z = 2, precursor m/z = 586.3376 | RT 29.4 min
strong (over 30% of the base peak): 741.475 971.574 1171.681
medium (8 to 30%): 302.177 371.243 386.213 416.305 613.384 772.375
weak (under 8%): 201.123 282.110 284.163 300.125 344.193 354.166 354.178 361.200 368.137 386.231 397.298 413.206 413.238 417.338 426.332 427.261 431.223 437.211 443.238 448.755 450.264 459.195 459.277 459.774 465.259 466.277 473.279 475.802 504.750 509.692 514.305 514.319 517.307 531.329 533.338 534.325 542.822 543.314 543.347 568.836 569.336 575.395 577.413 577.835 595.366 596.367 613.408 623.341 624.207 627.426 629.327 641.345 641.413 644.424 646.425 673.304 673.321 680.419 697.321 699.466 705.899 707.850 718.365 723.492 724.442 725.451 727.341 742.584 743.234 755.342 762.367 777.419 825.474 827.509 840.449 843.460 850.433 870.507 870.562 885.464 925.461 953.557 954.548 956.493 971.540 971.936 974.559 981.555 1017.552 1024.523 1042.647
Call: SLTEPIDRLK
Confidence: almost certain
Other possibilities: none
Modifications: none
Molecular formula: C51H90N14O17
Monoisotopic mass: 1170.6608 Da
Peak identities: 201.12 b2+ | 284.16 b3-H2O+ | 302.18 b3+ | 413.21 b4-H2O+ | 416.31 y3+ | 514.31 y4-NH3+ | 531.33 y4+ | 542.82 y9++ | 577.84 p-NH3++ | 623.34 b6-H2O+ | 641.35 b6+ | 724.44 y6-NH3+ | 741.48 y6+ | 870.51 y7+ | 953.56 y8-H2O+ | 971.54 y8+

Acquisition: The sample was sourced from Arabidopsis thaliana. Seedling proteins extracted in sucrose/Tris buffer, anti-GFP magnetic bead immunoprecipitation, DTT reduction, iodoacetamide alkylation, trypsin digestion; Easy-nLC 1200 coupled to timsTOF Pro LC-MS/MS. Sample details: material: seedlings; time: 10 days; extract: anti-GFP immunoprecipitation. Proteins were proteolysed with trypsin. Measured on timsTOF Pro (CID).